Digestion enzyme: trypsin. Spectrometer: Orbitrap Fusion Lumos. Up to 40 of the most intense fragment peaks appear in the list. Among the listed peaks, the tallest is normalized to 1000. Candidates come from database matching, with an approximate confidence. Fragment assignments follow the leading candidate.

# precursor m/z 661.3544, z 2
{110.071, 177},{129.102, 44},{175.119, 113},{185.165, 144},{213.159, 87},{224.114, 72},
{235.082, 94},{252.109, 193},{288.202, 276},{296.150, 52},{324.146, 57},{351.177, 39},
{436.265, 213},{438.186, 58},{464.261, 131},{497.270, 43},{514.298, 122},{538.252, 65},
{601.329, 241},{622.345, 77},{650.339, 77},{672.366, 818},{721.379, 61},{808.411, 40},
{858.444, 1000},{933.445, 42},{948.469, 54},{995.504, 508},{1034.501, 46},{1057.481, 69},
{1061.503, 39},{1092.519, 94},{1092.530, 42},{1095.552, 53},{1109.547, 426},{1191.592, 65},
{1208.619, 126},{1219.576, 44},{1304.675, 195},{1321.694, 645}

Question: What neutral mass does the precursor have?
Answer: 1320.694 Da, calculated as (m/z − 1.00728) × 2.

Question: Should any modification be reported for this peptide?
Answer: No, nothing to report.

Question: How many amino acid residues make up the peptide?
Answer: Number of residues: 11.

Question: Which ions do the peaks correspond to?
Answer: 175.119 (y1), 288.202 (y2), 514.298 (y4), 601.329 (y5), 672.366 (y6), 858.444 (y7), 995.504 (y8), 1109.547 (y9), 1208.619 (y10), 213.159 (b2), 464.261 (b4), 650.339 (b5), 721.379 (b6), 808.411 (b7), 1034.501 (b9), 497.270 (y4-NH3), 1092.519 (y9-NH3), 1191.592 (y10-NH3), 185.165 (a2), 436.265 (a4), 622.345 (a5), 1321.694 (parent), 224.114 (NH-CO internal), 252.109 (NH internal), 296.150 (HW-CO internal), 324.146 (HW internal), 351.177 (VNH internal), 438.186 (NHW internal), 110.071 (imm H)

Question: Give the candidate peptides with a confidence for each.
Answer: IVNHWASPELR
Assignment confidence: confident, 99%